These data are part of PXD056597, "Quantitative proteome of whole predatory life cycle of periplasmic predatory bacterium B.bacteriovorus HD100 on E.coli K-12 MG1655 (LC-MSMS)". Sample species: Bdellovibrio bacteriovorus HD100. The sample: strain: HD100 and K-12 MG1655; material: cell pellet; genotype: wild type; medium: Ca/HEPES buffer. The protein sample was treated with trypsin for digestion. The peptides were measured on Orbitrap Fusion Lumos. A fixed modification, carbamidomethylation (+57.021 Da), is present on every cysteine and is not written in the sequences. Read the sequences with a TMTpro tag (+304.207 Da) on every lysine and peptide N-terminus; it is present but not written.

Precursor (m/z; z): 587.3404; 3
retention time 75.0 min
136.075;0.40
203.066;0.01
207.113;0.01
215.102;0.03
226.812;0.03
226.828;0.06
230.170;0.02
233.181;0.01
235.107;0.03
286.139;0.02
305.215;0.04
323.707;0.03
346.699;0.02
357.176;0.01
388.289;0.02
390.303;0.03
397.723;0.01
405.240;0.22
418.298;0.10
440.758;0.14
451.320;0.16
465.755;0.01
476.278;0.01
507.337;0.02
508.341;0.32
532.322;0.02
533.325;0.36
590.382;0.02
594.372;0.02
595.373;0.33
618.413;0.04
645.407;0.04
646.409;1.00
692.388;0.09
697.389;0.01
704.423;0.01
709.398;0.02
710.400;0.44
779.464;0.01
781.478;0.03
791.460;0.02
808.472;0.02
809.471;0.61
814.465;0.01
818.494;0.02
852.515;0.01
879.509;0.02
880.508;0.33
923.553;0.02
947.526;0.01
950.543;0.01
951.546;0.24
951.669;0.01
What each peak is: 136.075 -> immonium Y; 203.066 -> internal-DS; 207.113 -> internal-YA-CO; 215.102 -> internal-VD; 235.107 -> internal-YA; 286.139 -> internal-AVD; 305.215 -> intact tag; 346.699 -> y4-H2O(2+); 357.176 -> internal-AAVD; 390.303 -> a1; 405.240 -> y5(2+); 418.298 -> b1; 440.758 -> y6(2+); 451.320 -> y1; 476.278 -> y7(2+); 508.341 -> y2; 533.325 -> b2; 595.373 -> y3; 618.413 -> a3; 646.409 -> b3; 692.388 -> y4-H2O; 710.400 -> y4; 781.478 -> a4; 791.460 -> b4-H2O; 809.471 -> b4; 852.515 -> a5; 880.508 -> b5; 923.553 -> a6; 951.546 -> b6
Proposed peptide: IDIYAAVDSGK
P(correct): 0.99
Other possibilities: none close
Protein: Putative flp pilus assembly protein CpaB (CpaB, Q6MRH1)
Organism: Bdellovibrio bacteriovorus
Observed mass: 1758.999 Da